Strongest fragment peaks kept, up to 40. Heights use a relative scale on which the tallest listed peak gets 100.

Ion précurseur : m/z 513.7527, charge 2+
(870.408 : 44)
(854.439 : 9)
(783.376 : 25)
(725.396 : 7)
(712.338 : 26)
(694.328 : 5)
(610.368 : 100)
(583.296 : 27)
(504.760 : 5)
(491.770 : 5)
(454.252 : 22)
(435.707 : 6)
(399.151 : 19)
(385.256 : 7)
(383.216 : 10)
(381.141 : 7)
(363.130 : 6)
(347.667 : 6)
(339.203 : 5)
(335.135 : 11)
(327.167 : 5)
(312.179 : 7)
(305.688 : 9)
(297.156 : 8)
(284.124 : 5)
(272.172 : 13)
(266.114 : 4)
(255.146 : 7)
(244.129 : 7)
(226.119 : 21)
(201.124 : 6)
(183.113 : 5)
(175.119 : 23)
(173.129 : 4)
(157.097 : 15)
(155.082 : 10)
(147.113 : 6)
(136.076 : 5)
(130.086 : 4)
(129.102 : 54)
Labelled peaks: 175.119 y1 +R, 312.179 y2 +H, 383.216 y3 +A, 454.252 y4 +A, 583.296 y5 +E, 712.338 y6 +E, 783.376 y7 +A, 870.408 y8 +S, 435.707 y8++, 157.097 b1 +[Carbamyl]-L, 244.129 b2 +S, 694.328 y6-H2O, 347.667 y6-H2O++, 226.119 b2-H2O, 297.156 b3-H2O, 129.102 a1
Candidates, best first: {"[Carbamyl]-LSAEEAAHR": "99%"}
Chemical formula: C41H67N15O16
Monoisotopic mass: 1025.4890 Da
Precursor error: +1.8 ppm
Bond coverage: 8 of 8
Observed mass: 1025.491 Da
Residues whose order the peaks leave open: none

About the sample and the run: The sample analysed here came from Homo sapiens. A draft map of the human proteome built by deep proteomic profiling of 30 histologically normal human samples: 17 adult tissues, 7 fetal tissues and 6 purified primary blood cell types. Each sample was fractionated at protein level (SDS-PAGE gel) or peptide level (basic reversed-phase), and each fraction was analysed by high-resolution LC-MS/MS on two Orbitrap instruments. The sample: clinical group: histologically normal; time: adult; material: monocytes; extract: basic reversed-phase peptide fractionation; method: basic reversed-phase fractionation, LTQ Orbitrap Elite; fraction: 08. Digestion enzyme: trypsin. Fragmentation method: HCD.